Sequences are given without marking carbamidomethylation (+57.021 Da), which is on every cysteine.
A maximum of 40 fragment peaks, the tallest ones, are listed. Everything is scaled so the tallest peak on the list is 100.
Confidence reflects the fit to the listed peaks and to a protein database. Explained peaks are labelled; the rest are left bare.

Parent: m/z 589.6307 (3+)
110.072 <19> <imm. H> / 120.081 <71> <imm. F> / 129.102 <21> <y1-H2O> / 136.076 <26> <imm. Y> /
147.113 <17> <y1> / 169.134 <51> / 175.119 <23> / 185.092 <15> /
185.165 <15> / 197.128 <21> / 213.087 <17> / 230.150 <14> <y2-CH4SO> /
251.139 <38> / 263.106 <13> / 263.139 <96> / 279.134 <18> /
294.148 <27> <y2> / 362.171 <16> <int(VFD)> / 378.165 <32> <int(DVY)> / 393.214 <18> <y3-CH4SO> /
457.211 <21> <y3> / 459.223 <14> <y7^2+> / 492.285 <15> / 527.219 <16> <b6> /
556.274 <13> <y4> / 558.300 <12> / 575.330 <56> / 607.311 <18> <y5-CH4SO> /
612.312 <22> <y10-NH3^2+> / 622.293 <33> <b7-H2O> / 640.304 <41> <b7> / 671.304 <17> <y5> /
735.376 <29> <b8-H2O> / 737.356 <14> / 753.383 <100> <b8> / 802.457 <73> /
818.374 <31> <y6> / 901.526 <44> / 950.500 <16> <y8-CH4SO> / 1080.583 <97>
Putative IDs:
- SGSGHTLLPVFDVYM[Oxidation]K (confidence 99%)
PTMs: oxidation on M15 | Molecular formula: C80H123N19O24S | Calculated monoisotopic mass: 1765.8709 Da | Intensity explained: 50% | Measured neutral mass: 1765.870 Da

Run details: The study covers Spodoptera frugiperda and Trichoplusia ni. Sample conditions: strain: Sf21; material: cells; extract: tryptic peptides, high pH reversed-phase prefractionated; method: MaxQuant Andromeda peak list, HCD FTMS. The digestion used trypsin. These are deconvoluted peaks, so an ion of higher charge, the precursor included, can appear at its 1+ m/z.